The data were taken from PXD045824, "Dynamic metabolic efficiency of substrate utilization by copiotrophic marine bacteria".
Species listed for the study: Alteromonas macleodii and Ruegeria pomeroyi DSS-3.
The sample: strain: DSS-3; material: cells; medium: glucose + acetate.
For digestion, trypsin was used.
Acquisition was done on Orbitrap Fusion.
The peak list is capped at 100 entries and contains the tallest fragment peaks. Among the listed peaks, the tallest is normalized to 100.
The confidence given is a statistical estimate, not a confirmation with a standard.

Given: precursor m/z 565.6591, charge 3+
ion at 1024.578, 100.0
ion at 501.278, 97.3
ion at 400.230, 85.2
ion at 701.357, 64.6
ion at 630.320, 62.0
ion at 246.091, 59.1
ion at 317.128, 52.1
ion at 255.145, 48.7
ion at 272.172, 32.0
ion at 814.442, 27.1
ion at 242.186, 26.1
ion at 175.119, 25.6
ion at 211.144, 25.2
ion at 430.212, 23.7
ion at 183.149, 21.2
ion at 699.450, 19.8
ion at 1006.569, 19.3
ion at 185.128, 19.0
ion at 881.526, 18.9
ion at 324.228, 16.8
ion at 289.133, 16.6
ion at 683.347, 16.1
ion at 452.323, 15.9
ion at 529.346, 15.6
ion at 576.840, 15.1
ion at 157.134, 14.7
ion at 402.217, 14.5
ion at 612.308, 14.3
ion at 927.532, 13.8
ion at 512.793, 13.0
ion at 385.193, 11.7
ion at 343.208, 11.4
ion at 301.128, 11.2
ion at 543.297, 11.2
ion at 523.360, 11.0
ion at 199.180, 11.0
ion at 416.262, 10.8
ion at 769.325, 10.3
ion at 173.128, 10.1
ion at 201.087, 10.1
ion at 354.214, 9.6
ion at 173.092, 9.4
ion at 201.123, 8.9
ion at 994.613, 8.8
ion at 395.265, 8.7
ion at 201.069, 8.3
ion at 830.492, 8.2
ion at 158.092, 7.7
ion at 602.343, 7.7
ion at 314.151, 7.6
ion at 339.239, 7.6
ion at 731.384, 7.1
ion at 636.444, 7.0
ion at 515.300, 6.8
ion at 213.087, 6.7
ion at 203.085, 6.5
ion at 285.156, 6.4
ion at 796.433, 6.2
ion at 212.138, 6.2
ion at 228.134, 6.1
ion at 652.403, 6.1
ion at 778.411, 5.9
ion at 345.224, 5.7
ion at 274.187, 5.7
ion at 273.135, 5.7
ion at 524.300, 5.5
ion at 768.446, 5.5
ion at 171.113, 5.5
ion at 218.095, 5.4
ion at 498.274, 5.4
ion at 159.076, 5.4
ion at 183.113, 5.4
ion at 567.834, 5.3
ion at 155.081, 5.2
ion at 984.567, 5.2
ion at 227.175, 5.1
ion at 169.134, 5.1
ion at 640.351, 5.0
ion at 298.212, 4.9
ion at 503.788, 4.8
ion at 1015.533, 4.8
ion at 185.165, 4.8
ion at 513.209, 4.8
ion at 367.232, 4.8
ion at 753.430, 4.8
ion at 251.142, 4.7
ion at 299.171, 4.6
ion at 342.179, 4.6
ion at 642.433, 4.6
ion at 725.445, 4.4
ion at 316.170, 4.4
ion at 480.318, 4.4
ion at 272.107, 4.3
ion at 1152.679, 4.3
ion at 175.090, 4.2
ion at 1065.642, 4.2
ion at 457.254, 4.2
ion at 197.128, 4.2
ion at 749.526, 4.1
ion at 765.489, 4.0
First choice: GGMAILKPLLAETGAPR (prob. 99%)
Molecular formula: C75H131N21O21S
Calculated mass: 1693.9549 Da
Share of listed intensity explained: 78%
Bonds covered: 14 of 16
Source protein: Corrinoid methyltransferase protein, putative (SPO2160, Q5LRG8)
Location: 85-101
Organism: Ruegeria pomeroyi
Observed mass: 1693.955 Da
Labelled peaks: 157.134 internal AI-CO, 158.092 y(1)-NH3+, 159.076 internal TG, 173.092 internal AE-CO, 175.090 internal MA-CO, 175.119 y(1)+, 183.149 internal PL-CO, 185.128 internal AI, 199.180 internal IL-CO, 201.087 internal AE, 203.085 internal MA, 211.144 internal PL, 218.095 a(3)+, 227.175 internal IL, 242.186 internal LK, 246.091 b(3)+, 251.142 y(5)++, 255.145 y(2)-NH3+, 272.172 y(2)+, 289.133 a(4)+, 298.212 internal AIL, 316.170 internal MAI, 317.128 b(4)+, 324.228 internal PLL, 339.239 internal LKP, 342.179 y(7)-H2O++, 343.208 y(3)+, 395.265 internal PLLA, 400.230 y(4)+, 402.217 a(5)+, 430.212 b(5)+, 452.323 internal ILKP, 501.278 y(5)+, 503.788 y(10)-H2O++, 512.793 y(10)++, 515.300 a(6)+, 543.297 b(6)+, 567.834 y(11)-H2O++, 576.840 y(11)++, 612.308 y(6)-H2O+, 630.320 y(6)+, 683.347 y(7)-H2O+, 701.357 y(7)+, 725.445 y(14)++, 768.446 b(8)+, 796.433 y(8)-H2O+, 814.442 y(8)+, 881.526 b(9)+, 927.532 y(9)+, 994.613 b(10)+, 1006.569 y(10)-H2O+, 1024.578 y(10)+, 1065.642 b(11)+, 1152.679 y(11)+
Probable second peptide in the scan: HYPDAQGPMGLLAAVR/3 at m/z 565.96, with 274.187 y(2)+, 301.128 b(2)+, 345.224 y(3)+, 416.262 y(4)+, 513.209 b(4)+, 529.346 y(5)+, 642.433 y(6)+, 699.450 y(7)+, 769.325 b(7)+, 830.492 y(8)+, 984.567 y(10)+